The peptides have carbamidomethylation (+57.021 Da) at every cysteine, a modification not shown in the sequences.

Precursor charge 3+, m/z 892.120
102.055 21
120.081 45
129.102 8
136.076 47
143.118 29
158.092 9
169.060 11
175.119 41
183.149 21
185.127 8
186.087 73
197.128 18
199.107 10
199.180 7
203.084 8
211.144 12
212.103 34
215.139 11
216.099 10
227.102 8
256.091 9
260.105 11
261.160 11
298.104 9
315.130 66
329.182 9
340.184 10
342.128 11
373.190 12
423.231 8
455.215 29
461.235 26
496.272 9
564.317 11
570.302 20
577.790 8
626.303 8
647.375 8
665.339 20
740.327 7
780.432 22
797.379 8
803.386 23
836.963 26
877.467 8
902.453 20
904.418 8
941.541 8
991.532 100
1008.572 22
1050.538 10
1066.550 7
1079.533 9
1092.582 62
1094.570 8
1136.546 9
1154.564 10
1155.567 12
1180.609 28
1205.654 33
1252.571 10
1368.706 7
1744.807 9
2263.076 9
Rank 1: NAEPPPELLTEN[Deamidated]YITPNPIFFTR
Estimated confidence: fair, 80%
Close rivals: NAEPPPELLTENYITPNPIFFTR as its M+1 isotope (speculative, 10%)
Either deamidation, or the instrument picked a heavier isotope.
From protein: Sulfite oxidase, mitochondrial (SUOX, P51687)
Location: 195-217
Taxon: Homo sapiens
Peak identities (best match):
102.055 21 E immonium
120.081 45 F immonium
129.102 8 ?
136.076 47 Y immonium
143.118 29 ?
158.092 9 a2+
169.060 11 b2-NH3+
175.119 41 y1+
183.149 21 int(PI-CO)
185.127 8 ?
186.087 73 b2+
197.128 18 int(LT-H2O)
199.107 10 int(TP)
199.180 7 ?
203.084 8 ?
211.144 12 int(PI)
212.103 34 int(PN)
215.139 11 int(LT)
216.099 10 ?
227.102 8 int(EP)
256.091 9 ?
260.105 11 ?
261.160 11 int(IF)
298.104 9 b3-NH3+
315.130 66 b3+
329.182 9 ?
340.184 10 int(PEL)
342.128 11 ?
373.190 12 ?
423.231 8 y3+
455.215 29 ?
461.235 26 ?
496.272 9 y8++
564.317 11 ?
570.302 20 y4+
577.790 8 ?
626.303 8 ?
647.375 8 int(PPPELL)
665.339 20 ?
740.327 7 ?
780.432 22 y6+
797.379 8 ?
803.386 23 ?
836.963 26 ?
877.467 8 ?
902.453 20 ?
904.418 8 ?
941.541 8 ?
991.532 100 y8+
1008.572 22 ?
1050.538 10 ?
1066.550 7 ?
1079.533 9 ?
1092.582 62 y9+
1094.570 8 ?
1136.546 9 ?
1154.564 10 ?
1155.567 12 ?
1180.609 28 y20++
1205.654 33 y10+
1252.571 10 ?
1368.706 7 ?
1744.807 9 ?
2263.076 9 ?

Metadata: Sample: Homo sapiens. Recorded for this sample: material: prostate tissue, FFPE radical prostatectomy; method: Super-SILAC spike-in standard, Q Exactive; extract: whole cell protein extract, FASP digest, SAX fractionation. Method used for fragmentation: HCD.